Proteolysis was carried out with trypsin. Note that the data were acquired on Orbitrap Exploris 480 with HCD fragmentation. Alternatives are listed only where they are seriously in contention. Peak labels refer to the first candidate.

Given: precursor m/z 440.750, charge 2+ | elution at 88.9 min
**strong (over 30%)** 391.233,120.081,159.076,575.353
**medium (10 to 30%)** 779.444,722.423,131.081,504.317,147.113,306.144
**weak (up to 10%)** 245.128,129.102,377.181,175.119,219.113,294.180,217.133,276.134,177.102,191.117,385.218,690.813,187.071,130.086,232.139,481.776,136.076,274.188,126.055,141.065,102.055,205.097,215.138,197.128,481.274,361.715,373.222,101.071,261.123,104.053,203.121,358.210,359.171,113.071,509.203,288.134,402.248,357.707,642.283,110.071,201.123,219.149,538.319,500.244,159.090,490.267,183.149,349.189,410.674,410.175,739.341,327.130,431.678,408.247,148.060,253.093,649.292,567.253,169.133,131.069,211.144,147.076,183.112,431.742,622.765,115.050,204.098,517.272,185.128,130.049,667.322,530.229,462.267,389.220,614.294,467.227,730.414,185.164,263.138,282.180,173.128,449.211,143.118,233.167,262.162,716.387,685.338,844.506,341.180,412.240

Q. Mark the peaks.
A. 147.113 = y1 +K, 294.180 = y2 +F, 391.233 = y3 +P, 504.317 = y4 +I, 575.353 = y5 +A, 722.423 = y6 +F, 361.715 = y6 2+, 779.444 = y7 +G, 159.076 = b2 +TG, 306.144 = b3 +F, 377.181 = b4 +A, 490.267 = b5 +I, 129.102 = y1-H2O, 130.086 = y1-NH3, 373.222 = y3-H2O, 141.065 = b2-H2O, 288.134 = b3-H2O, 359.171 = b4-H2O, 131.081 = a2, 349.189 = a4, 462.267 = a5, 431.742 = p-H2O 2+, 177.102 = int GF-CO, 183.149 = int IP-CO, 185.128 = int AI, 191.117 = int FA-CO, 205.097 = int GF, 211.144 = int IP, 217.133 = int PF-CO, 219.113 = int FA, 245.128 = int PF, 276.134 = int GFA, 282.180 = int AIP, 358.210 = int IPF, 389.220 = int GFAI, 120.081 = imm F

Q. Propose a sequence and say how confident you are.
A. TGFAIPFK
Confidence in the match: very high, 99%
Not ruled out: none

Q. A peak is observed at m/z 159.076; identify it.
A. What appears at m/z 159.076 is b2, namely the first 2 residues (TG), charge 1+.